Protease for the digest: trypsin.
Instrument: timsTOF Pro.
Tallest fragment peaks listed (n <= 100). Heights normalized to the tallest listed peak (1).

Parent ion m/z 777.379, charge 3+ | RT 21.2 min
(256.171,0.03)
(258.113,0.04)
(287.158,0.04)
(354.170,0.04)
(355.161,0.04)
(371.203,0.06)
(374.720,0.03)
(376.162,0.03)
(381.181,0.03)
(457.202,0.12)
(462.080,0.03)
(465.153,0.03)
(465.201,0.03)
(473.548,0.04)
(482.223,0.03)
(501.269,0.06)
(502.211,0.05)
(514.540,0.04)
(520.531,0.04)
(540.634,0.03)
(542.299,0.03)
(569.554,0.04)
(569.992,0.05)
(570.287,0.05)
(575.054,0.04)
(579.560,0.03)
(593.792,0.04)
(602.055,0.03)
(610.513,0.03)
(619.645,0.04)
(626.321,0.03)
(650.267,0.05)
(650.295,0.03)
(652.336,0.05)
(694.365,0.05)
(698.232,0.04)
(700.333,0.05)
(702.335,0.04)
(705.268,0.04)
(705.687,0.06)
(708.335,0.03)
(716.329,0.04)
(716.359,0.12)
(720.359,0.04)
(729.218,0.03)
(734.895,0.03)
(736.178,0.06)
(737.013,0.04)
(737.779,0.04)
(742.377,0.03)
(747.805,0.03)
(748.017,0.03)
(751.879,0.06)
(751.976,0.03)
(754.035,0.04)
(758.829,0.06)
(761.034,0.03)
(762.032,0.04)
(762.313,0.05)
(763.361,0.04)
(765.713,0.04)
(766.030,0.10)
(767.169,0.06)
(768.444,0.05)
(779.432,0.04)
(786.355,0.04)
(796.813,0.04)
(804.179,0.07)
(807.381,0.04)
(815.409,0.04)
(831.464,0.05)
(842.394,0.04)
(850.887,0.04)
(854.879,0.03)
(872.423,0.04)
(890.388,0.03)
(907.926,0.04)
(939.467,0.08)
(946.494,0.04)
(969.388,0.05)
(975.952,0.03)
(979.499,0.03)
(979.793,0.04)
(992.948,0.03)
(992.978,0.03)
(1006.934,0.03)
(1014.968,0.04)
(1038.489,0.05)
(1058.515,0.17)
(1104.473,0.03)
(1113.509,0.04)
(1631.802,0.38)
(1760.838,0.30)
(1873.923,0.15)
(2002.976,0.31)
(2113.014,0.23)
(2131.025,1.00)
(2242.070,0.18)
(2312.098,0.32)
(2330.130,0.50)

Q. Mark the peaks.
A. 831.46 y8+ | 946.49 y9+ | 716.36 y13++ | 751.88 y14++ | 1631.80 y15+ | 1760.84 y16+ | 1873.92 y17+ | 2002.98 y18+ | 2131.03 y19+ | 457.20 b4+ | 570.29 b5+ | 842.39 b15++ | 501.27 y5-NH3+ | 807.38 y15-H2O++ | 992.98 y18-H2O++ | 2113.01 y19-H2O+ | 2242.07 y20-NH3+ | 542.30 a5+ | 2330.13 precursor+

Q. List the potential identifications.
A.
- AQQELEEAEERADIAEQAATK, probability 99%

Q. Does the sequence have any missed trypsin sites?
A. The peptide has 1, after R11.

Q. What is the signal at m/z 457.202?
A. The ion b4+ gives the peak at m/z 457.202; it corresponds to the first 4 residues (AQQE), charge 1+.

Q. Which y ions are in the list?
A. y8, y9, y13, y14, y15, y16, y17, y18 and y19.

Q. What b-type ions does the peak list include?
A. b4, b5 and b15.